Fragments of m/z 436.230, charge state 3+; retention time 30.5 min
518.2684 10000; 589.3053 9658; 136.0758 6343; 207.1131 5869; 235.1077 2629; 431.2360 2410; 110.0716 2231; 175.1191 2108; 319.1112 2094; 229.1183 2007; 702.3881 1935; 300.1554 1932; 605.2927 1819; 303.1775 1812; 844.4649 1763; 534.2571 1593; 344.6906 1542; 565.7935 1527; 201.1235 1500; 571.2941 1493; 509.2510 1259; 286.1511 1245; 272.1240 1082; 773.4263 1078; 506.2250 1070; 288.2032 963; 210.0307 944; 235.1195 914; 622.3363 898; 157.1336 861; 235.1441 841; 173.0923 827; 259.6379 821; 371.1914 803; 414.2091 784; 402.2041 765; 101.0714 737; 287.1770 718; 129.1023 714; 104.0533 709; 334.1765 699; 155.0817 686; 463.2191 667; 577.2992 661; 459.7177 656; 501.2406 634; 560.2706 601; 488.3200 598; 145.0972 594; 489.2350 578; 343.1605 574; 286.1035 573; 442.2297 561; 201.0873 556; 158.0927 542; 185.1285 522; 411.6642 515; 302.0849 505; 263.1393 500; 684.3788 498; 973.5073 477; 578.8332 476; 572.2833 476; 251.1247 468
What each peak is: [(518.2684, "y4"), (589.3053, "y5"), (136.0758, "imm. Y"), (207.1131, "a2"), (235.1077, "b2"), (431.2360, "y3"), (175.1191, "y1"), (229.1183, "internal-VE"), (702.3881, "y6"), (300.1554, "internal-VEA"), (605.2927, "b6"), (303.1775, "y2"), (844.4649, "y8"), (534.2571, "b5"), (201.1235, "internal-VE-CO"), (571.2941, "y5-H2O"), (286.1511, "y2-NH3"), (272.1240, "internal-EAA"), (773.4263, "y7"), (157.1336, "internal-AL-CO"), (235.1441, "internal-YV-CO"), (173.0923, "internal-EA-CO"), (259.6379, "y4^2+"), (371.1914, "internal-VEAA"), (414.2091, "y3-NH3"), (101.0714, "imm. Q"), (334.1765, "b3"), (463.2191, "b4"), (577.2992, "a6"), (501.2406, "y4-NH3"), (201.0873, "internal-EA"), (158.0927, "y1-NH3"), (185.1285, "internal-AL"), (263.1393, "internal-YV"), (684.3788, "y6-H2O"), (973.5073, "y9"), (572.2833, "y5-NH3"), (251.1247, "y4-NH3^2+")]
Proposed sequence: AYVEAALASQQR, 0.99
Theoretical neutral mass: 1305.6677 Da
Intensity explained: 75%
Bonds covered: 10 of 11
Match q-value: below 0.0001
Protein: CTP synthase (pyrG, Q0KCE5)
Species: Cupriavidus necator
Precursor neutral mass: 1305.668 Da
Residues the ladder does not order: A1-Y2

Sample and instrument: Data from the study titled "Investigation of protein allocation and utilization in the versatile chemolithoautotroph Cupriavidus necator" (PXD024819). The sample was taken from Cupriavidus necator H16. Sample conditions: strain: H16 (DSM 428); genome: GCA_000009285.2; material: whole cells; setting: chemostat steady state; medium: minimal medium, ammonium limitation (fructose carbon source); dilution rate: 0.20 per hour. Digest: trypsin. Tandem mass spectra were obtained on Q Exactive HF by means of HCD fragmentation.